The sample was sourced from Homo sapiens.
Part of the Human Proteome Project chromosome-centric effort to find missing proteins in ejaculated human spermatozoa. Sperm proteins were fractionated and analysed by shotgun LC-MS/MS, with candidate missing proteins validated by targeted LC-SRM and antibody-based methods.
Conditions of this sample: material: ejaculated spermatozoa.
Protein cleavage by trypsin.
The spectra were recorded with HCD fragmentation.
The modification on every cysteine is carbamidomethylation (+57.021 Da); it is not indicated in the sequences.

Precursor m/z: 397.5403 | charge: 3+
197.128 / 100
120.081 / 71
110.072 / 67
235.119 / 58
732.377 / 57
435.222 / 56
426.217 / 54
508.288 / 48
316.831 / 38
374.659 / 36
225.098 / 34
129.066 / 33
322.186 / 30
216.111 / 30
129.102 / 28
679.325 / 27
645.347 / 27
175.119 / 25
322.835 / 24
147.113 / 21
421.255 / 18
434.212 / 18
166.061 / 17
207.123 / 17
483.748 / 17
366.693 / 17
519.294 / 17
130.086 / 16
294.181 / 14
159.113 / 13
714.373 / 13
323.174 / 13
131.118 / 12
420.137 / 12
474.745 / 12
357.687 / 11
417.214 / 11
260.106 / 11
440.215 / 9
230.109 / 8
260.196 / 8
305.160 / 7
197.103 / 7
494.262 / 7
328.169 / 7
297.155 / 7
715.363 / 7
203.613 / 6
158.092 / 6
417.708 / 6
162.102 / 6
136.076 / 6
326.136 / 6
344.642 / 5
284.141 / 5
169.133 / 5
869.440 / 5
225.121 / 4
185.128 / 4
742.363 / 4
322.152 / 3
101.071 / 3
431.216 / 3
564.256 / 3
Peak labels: 175.119: y1, 322.186: y2, 421.255: y3, 508.288: y4, 645.347: y5, 323.174: y5²⁺, 732.377: y6, 366.693: y6²⁺, 483.748: y8²⁺, 322.835: y8³⁺, 225.121: b2, 435.222: b8²⁺, 158.092: y1-NH3, 305.160: y2-NH3, 714.373: y6-H2O, 357.687: y6-H2O²⁺, 474.745: y8-H2O²⁺, 426.217: b8-H2O²⁺, 197.128: a2, 294.181: a3, 197.103: int. HS-CO, 207.123: int. PH-CO, 225.098: int. HS, 235.119: int. PH, 322.152: int. PHS, 101.071: Imm-Q, 110.072: Imm-H, 120.081: Imm-F
Sequence: [Gln->pyro-Glu]-QIPHSHSVFR
Match probability: 99%
Mods: cyclisation to pyroglutamate on the N-terminus | Calculated mass: 1189.5992 Da | Precursor error: -0.1 ppm | Explained intensity: 64% | From protein: Uncharacterized protein SPEM2 (SPEM2, Q0P670) | Residues: 150-159 | Order not shown by the fragments: Q1-I2, P3-H4